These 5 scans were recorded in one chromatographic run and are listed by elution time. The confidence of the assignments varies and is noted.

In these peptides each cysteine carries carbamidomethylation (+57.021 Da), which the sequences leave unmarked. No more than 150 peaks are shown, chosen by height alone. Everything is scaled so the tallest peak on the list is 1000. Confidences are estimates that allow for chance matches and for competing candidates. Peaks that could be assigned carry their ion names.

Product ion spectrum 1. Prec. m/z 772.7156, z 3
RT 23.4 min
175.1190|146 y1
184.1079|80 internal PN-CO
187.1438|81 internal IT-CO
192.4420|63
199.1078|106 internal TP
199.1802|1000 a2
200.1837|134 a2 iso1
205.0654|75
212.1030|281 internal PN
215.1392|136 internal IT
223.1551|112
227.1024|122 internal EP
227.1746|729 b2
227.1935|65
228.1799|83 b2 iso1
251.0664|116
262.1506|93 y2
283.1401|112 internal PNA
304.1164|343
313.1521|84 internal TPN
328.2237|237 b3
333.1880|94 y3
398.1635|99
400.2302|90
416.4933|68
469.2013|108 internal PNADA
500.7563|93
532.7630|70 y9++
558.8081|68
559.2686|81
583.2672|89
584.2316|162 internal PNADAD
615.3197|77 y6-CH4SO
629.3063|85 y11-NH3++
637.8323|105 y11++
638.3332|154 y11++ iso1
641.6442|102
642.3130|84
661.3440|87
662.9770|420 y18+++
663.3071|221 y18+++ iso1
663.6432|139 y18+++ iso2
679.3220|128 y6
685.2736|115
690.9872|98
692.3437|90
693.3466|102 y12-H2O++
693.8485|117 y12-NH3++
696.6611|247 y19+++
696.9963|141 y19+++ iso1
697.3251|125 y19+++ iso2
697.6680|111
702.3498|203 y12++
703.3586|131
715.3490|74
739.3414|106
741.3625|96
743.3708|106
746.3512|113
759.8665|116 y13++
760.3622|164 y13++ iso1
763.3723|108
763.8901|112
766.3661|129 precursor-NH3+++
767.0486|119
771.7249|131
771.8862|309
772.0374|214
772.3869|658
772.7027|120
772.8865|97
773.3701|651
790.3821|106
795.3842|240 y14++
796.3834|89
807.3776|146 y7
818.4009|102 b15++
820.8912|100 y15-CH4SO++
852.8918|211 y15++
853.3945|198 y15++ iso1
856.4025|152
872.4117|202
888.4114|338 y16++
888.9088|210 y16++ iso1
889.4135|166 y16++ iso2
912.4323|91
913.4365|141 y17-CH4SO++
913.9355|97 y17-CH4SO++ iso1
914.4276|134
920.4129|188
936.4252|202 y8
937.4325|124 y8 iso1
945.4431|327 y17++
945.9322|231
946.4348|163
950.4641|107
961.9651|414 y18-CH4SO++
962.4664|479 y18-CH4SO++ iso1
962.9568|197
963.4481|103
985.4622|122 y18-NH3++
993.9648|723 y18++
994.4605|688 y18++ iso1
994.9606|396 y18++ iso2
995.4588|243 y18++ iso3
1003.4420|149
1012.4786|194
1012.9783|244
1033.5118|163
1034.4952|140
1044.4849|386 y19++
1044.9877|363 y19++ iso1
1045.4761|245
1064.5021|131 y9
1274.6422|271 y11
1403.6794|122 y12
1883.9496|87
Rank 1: LITPNADADEPIKEQQM[Oxidation]AASR via the M+2 peak (very high)

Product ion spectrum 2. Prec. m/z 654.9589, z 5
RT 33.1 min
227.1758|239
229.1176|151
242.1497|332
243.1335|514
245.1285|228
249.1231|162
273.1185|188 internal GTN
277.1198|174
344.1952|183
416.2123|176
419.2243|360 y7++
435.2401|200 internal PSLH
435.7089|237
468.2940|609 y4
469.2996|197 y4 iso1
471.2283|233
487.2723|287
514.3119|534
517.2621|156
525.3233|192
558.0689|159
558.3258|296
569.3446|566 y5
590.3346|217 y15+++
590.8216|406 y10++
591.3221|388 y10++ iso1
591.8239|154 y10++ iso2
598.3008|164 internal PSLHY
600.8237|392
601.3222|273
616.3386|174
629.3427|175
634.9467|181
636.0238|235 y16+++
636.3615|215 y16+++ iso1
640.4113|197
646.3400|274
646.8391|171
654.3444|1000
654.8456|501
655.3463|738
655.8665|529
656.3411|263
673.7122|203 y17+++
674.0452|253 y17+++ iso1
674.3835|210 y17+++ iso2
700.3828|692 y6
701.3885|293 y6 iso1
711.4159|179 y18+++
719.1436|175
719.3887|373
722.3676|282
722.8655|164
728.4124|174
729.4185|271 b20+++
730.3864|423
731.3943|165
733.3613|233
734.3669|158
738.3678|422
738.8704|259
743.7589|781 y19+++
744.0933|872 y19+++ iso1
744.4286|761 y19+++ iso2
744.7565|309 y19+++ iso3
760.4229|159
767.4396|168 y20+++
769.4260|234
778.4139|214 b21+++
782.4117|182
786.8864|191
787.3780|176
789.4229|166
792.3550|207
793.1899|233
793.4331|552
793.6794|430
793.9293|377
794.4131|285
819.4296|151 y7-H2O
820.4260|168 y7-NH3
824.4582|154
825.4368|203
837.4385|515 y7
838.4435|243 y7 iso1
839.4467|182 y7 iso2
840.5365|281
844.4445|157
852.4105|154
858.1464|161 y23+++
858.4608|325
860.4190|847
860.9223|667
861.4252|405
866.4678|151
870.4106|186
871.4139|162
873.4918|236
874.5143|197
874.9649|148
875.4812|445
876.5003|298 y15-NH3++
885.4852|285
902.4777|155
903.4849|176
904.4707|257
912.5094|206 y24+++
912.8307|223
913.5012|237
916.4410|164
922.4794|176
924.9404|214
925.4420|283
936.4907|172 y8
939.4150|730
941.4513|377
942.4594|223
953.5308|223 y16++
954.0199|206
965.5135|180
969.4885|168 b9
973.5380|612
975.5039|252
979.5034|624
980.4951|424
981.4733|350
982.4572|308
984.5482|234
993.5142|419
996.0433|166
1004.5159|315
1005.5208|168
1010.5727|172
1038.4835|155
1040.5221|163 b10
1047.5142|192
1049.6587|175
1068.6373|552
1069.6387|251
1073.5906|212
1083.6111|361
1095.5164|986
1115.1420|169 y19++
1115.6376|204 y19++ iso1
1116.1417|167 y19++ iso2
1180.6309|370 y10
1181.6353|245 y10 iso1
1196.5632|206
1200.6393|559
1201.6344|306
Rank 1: VPSLHYGTNAPLLHVRPHVPFVHMTPPVR via the M+2 peak (moderate); else VPSLHYGTN[Deamidated]APLLHVRPHVPFVHMTPPVR via the M+1 peak (very low)
Deamidation and a 13C precursor both add about 1 Da.

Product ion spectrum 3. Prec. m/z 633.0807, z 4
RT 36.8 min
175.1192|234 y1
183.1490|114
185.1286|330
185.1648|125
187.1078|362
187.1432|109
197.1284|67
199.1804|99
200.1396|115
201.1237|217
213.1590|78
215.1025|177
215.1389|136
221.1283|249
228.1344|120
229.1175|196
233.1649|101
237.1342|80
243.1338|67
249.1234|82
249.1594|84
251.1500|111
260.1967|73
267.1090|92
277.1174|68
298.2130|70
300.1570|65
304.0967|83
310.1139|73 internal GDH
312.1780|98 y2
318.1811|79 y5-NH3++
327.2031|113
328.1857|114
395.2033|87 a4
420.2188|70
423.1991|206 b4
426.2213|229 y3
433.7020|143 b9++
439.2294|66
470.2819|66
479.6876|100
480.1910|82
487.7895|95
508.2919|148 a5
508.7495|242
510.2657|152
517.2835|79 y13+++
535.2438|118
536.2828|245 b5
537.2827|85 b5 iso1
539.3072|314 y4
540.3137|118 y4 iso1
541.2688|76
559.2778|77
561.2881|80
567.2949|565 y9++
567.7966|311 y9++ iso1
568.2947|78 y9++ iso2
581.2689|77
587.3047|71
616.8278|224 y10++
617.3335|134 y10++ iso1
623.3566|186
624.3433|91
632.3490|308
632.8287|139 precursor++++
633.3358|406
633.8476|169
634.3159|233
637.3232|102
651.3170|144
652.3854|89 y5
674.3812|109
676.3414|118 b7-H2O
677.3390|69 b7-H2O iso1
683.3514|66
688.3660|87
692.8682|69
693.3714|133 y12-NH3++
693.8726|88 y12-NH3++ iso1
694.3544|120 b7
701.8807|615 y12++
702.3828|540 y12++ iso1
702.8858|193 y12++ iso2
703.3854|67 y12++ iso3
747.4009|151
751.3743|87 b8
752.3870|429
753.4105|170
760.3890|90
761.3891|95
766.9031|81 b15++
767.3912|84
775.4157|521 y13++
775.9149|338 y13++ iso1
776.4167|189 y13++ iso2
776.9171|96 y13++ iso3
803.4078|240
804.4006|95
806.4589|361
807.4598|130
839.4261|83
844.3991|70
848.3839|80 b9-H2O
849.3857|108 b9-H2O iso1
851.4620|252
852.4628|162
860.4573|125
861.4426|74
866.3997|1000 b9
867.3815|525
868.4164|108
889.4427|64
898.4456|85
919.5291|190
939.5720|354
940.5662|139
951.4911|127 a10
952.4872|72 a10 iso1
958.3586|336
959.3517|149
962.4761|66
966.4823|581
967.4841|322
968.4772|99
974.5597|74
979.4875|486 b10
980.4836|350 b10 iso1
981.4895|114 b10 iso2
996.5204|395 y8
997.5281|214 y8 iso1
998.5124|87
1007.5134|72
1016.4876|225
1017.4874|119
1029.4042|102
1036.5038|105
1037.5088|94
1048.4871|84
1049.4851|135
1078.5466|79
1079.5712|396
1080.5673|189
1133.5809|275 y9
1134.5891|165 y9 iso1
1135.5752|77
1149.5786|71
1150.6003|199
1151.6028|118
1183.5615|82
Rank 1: IGDHITGGDLFGIVHENTLLNHR via the M+1 peak (very high)

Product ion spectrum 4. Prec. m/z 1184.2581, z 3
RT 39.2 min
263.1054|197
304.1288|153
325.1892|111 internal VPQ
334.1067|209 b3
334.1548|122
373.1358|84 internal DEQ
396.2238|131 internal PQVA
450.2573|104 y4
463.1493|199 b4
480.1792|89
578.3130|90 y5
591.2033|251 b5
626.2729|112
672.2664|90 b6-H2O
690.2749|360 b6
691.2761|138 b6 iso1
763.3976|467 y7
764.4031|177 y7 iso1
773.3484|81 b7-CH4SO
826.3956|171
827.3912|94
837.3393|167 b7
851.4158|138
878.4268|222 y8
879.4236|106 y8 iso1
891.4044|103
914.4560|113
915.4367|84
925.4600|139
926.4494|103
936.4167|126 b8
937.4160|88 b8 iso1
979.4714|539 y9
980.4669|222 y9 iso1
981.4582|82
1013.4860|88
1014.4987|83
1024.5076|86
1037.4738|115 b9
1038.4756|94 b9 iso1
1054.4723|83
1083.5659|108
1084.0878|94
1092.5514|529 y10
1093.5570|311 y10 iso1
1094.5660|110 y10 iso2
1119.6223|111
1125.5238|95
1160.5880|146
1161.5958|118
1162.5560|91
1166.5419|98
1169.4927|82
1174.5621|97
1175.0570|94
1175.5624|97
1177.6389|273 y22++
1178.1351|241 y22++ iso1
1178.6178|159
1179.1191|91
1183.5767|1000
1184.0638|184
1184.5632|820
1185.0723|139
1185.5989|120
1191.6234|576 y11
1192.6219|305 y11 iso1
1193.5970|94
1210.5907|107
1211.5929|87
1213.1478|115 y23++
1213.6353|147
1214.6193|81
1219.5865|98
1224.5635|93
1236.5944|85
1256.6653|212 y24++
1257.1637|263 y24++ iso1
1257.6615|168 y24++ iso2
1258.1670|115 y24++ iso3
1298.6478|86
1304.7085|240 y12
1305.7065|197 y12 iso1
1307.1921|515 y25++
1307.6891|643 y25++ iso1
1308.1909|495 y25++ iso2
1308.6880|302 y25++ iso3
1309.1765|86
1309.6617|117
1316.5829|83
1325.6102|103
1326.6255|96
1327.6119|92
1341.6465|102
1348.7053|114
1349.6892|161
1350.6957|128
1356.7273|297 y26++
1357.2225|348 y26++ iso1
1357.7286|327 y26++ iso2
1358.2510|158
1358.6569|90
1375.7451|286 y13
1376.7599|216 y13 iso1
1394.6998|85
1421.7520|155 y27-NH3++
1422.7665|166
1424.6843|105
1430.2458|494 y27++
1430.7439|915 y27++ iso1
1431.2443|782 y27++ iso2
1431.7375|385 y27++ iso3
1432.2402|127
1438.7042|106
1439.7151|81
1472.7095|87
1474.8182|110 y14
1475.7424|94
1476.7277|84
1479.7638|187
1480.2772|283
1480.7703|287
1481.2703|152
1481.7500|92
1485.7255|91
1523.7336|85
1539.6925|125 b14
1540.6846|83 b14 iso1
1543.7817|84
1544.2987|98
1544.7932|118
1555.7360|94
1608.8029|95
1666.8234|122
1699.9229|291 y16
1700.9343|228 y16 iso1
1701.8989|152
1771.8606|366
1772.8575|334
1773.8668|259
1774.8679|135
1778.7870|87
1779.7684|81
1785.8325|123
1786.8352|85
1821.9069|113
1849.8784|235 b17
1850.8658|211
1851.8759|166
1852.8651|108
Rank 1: M[Oxidation]ADEQVFVTSAGMRPNVPQVAIVITDGQQTTTK via the M+2 peak (very high)

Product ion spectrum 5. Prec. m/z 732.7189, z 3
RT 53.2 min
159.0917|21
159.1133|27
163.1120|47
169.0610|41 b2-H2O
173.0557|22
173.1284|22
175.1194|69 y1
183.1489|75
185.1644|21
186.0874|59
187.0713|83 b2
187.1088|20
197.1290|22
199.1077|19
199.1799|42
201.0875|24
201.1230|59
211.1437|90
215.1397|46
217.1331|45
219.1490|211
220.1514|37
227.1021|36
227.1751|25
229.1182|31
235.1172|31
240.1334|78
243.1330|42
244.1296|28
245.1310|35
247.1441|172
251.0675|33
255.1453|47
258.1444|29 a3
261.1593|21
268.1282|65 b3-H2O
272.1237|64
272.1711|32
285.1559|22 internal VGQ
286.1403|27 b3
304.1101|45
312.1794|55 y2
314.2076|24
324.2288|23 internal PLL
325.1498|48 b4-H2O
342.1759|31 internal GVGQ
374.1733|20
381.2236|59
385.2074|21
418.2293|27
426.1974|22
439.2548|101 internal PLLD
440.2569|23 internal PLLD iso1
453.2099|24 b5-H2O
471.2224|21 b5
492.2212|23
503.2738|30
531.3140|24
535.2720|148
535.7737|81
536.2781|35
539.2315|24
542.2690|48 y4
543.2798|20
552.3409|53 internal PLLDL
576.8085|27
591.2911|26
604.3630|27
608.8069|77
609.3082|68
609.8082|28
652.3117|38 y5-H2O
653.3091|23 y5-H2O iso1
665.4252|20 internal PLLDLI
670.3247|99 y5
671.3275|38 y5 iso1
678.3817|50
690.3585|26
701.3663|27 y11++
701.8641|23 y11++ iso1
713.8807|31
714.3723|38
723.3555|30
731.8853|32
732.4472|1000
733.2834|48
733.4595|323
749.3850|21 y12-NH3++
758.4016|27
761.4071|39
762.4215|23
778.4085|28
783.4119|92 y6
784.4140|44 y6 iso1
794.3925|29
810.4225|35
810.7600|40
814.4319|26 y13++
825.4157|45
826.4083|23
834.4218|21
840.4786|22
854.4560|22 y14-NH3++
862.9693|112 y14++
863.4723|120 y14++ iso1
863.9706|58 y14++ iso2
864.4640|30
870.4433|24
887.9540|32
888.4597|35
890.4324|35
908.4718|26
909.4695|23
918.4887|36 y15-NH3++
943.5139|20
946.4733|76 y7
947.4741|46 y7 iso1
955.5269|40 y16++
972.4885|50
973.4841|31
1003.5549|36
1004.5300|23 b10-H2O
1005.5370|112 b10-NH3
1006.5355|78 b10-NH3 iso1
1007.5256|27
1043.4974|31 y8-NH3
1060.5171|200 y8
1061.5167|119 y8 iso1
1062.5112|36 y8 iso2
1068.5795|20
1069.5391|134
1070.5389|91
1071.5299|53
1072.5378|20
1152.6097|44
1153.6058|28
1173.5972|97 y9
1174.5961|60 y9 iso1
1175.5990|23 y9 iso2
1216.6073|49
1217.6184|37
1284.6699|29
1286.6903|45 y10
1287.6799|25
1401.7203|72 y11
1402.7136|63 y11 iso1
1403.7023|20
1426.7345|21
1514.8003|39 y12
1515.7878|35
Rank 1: EGVGQPLLDLINYLQTEHR via the M+1 peak (very high)

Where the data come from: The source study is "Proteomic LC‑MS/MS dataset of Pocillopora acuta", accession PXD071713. Sampled organism(s): Pocillopora acuta. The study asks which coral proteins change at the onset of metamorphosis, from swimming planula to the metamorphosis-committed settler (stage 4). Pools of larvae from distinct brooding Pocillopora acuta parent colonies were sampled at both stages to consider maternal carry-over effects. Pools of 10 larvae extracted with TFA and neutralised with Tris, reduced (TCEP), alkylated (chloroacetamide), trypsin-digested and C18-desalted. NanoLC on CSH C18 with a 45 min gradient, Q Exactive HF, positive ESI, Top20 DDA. Recorded for this sample: material: whole larvae (pool of 10); time: stage 4 settler. Enzyme: trypsin. Fragmentation was carried out by HCD, with Q Exactive HF as the instrument.